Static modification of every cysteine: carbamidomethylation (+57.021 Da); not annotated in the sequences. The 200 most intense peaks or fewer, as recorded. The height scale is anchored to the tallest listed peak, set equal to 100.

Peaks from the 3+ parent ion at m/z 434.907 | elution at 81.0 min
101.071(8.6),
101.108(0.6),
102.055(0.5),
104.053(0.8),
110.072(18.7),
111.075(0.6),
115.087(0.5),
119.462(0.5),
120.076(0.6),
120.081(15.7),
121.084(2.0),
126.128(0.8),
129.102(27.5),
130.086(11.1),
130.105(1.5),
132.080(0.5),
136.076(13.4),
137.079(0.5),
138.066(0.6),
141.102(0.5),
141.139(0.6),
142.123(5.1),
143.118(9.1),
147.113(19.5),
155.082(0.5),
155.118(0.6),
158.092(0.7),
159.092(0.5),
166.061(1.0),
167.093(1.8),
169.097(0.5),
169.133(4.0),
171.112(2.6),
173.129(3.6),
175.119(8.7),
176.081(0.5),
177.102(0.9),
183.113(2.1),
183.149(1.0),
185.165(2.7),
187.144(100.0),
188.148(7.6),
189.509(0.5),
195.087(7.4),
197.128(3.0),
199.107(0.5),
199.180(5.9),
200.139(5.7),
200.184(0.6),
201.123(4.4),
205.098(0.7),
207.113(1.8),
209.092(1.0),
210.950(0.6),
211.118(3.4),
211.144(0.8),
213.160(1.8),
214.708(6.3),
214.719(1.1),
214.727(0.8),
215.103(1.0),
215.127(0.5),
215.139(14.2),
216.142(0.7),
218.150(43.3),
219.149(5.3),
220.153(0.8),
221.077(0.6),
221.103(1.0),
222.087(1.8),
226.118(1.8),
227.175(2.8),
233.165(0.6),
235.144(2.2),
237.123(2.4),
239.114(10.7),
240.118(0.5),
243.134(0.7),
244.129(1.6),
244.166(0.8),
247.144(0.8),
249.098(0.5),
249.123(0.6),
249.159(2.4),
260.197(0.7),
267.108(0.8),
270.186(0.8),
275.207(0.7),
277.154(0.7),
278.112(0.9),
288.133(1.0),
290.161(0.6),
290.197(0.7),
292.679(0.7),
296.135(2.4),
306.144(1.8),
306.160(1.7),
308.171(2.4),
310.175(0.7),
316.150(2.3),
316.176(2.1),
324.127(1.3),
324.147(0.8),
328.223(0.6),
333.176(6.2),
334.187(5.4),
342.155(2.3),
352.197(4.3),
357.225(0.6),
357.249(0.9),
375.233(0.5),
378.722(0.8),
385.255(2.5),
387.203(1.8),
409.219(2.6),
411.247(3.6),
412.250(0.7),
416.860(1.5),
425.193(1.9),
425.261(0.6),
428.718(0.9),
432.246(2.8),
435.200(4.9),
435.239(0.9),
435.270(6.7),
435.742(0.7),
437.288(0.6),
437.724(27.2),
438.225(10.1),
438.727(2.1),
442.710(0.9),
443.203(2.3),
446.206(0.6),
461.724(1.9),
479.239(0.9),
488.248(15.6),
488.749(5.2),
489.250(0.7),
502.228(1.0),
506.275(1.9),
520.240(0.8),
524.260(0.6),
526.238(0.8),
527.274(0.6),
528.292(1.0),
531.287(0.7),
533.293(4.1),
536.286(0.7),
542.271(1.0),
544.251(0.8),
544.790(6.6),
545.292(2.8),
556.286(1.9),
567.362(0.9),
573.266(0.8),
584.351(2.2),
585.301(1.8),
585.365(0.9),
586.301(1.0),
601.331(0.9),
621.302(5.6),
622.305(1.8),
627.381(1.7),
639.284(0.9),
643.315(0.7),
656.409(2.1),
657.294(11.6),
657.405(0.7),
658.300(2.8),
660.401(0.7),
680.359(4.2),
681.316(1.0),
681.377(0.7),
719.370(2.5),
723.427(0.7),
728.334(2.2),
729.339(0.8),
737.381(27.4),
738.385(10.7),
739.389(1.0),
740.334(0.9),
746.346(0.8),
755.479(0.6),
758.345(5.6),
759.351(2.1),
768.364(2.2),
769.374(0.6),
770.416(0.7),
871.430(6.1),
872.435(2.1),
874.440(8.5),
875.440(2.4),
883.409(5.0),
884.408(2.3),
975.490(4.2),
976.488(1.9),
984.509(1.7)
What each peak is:
147.113 y1
218.150 y2
333.176 y3
167.093 y3^2
432.246 y4
533.293 y5
680.359 y6
737.381 y7
874.440 y8
437.724 y8^2
975.490 y9
488.248 y9^2
544.790 y10^2
601.331 y11^2
215.139 b2
328.223 b3
770.416 b7
129.102 y1-H2O
130.086 y1-NH3
200.139 y2-H2O
201.123 y2-NH3
316.150 y3-NH3
719.370 y7-H2O
428.718 y8-H2O^2
479.239 y9-H2O^2
197.128 b2-H2O
187.144 a2
177.102 internal GF-CO
195.087 internal HG
199.180 internal LI-CO
205.098 internal GF
211.118 internal TH-CO
215.103 internal VD
221.103 internal TH-H2O
227.175 internal LI
239.114 internal TH
249.123 internal FT
288.133 internal GFT-H2O
296.135 internal THG
306.144 internal GFT
334.187 internal ITH-H2O
342.155 internal HGF
352.197 internal ITH
409.219 internal ITHG
443.203 internal THGF
101.108 imm. K
110.072 imm. H
120.081 imm. F
111.075 imm. H iso1
121.084 imm. F iso1
130.105 y1-H2O iso1
188.148 a2 iso1
200.184 internal LI-CO iso1
216.142 b2 iso1
240.118 internal TH iso1
438.225 y8^2 iso1
438.727 y8^2 iso2
488.749 y9^2 iso1
489.250 y9^2 iso2
545.292 y10^2 iso1
738.385 y7 iso1
739.389 y7 iso2
875.440 y8 iso1
976.488 y9 iso1
Assignment: TLITHGFTVDAK
How sure: firm
Matched intensity: 67% | Cleavages seen: 11 of 11 | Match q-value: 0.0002 | Precursor neutral mass: 1301.699 Da | Stretches of unproven order: none

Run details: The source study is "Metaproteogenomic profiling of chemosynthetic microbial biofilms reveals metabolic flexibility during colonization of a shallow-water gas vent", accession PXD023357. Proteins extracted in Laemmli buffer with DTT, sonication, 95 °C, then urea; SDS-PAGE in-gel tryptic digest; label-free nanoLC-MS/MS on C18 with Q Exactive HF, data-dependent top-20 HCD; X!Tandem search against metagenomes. Conditions of this sample: organism: microbial mat metagenome (Epsilon- and Gammaproteobacteria); material: filamentous microbial biofilm; setting: shallow-water marine gas vent, about 3 m depth; extract: total protein, Laemmli buffer and urea, in-gel trypsin digest; method: label-free nanoLC-MS/MS, C18, Q Exactive HF, data-dependent acquisition. For digestion, trypsin was used.